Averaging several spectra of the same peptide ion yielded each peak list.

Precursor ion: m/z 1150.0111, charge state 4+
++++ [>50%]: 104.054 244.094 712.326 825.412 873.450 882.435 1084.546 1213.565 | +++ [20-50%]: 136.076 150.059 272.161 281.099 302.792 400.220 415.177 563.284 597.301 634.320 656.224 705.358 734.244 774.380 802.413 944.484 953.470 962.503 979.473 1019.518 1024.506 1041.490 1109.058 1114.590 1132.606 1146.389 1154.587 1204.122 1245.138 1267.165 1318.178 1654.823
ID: SALQYAASVAGLMITTEC(cam)MVTDLPKN(deam)DAADLGAAGGMGGMGGM(ox)GGMM [60%]; else SALQYAASVAGLMITTEC(cam)MVTDLPKN(deam)DAADLGAAGGMGGMGGMGGM(ox)M [10%]; else SALQYAASVAGLMITTEC(cam)MVTDLPKN(deam)DAADLGAAGGM(ox)GGMGGMGGMM [5%]; else SALQYAASVAGLMITTEC(cam)MVTDLPKN(deam)DAADLGAAGGMGGM(ox)GGMGGMM [5%]
Protein match: Chaperonin GroEL (groEL, P0A6F5); Taxon: Escherichia coli
Labelled peaks (best match): 150.059: y1, 281.099: y2, 656.224: y7, 1146.389: y13, 272.161: b3, 400.220: b4, 563.284: b5, 634.320: b6, 705.358: b7, 962.503: b10, 1019.518: b11, 1132.606: b12, 774.380: b8-H2O, 873.450: b9-H2O, 944.484: b10-H2O, 1114.590: b12-H2O, 104.054: M immonium, 136.076: Y immonium

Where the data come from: Origin (species): Escherichia coli. The method of fragmentation was HCD.